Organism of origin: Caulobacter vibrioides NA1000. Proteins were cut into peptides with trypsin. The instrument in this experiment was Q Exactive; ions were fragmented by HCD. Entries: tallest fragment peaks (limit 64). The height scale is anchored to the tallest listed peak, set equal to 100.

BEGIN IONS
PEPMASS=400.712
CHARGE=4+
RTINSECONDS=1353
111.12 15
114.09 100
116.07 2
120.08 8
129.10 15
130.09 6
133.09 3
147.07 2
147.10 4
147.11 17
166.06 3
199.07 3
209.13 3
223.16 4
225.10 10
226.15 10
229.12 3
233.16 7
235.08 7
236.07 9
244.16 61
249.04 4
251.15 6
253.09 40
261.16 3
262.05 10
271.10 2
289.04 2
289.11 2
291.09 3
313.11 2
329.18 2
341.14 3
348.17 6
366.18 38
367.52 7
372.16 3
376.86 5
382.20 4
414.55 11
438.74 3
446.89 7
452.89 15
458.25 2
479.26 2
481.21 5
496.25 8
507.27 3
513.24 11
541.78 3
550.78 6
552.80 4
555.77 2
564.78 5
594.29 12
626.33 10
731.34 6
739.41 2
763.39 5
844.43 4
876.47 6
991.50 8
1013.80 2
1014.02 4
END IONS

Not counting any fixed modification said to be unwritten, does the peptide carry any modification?
No.

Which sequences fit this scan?
DHIFLHLDHLDPK
Reliability: 99%

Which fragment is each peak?
y2 = 244.16 | b2 = 253.09 | b3 = 366.18 | y1 = 147.11 | b11^3 = 452.89 | y1-18 = 129.10 | b4 = 513.24 | b10^3 = 414.55 | b5 = 626.33 | y2-18 = 226.15 | a2 = 225.10 | b8^2 = 496.25 | b8 = 991.50 | immonium F = 120.08 | b2-18 = 235.08 | IF-28 internal = 233.16 | HI internal = 251.15 | y1-17 = 130.09 | b3-18 = 348.17 | b7 = 876.47 | DHLD internal = 481.21 | b6 = 763.39 | b9^2 = 564.78 | b9^3 = 376.86 | b6^2 = 382.20 | HI-28 internal = 223.16 | b7^2 = 438.74 | IF internal = 261.16 | LD internal = 229.12 | b9-18^2 = 555.77 | LHLD internal = 479.26

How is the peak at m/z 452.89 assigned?
Peak at m/z 452.89, assigned b11^3: the first 11 residues (DHIFLHLDHLD), charge 3+.

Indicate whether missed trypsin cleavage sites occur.
No missed cleavages.

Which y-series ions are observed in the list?
y1 and y2.